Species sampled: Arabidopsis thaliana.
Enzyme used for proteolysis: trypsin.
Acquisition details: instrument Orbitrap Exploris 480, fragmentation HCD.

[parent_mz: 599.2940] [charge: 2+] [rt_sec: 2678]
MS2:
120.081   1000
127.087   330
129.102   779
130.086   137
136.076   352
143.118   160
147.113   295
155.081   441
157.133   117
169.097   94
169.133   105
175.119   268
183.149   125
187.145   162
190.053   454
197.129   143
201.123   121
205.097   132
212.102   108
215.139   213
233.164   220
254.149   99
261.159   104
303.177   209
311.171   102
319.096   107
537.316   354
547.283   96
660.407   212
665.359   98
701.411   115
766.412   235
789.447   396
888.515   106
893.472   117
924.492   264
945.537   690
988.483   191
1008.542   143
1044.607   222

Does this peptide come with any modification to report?
Yes, report acetylation on the N-terminus and oxidation on M1.

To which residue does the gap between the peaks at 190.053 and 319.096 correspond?
The peaks are 129.043 apart, matching glutamate (E) with residue mass 129.043.

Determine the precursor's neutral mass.
1196.573 Da, found by subtracting 1.00728 from the m/z and multiplying the difference by 2.

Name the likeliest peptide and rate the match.
[Acetyl]-M[Oxidation]EITLNSGFK
Posterior probability: 0.99
Other possibilities: none found

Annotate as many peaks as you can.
[(120.08, "immonium F"), (129.10, "y1-H2O"), (190.05, "b1"), (147.11, "y1"), (766.41, "y7"), (1008.54, "y9"), (130.09, "y1-NH3"), (319.10, "b2"), (665.36, "y6")]
Likely also present: GPVGVEGLLTTR/2 at m/z 599.84, with b2 155.08, y1 175.12, b3 254.15, b4 311.17, y6 660.41, y7 789.45, y8 888.52, y9 945.54, y10 1044.61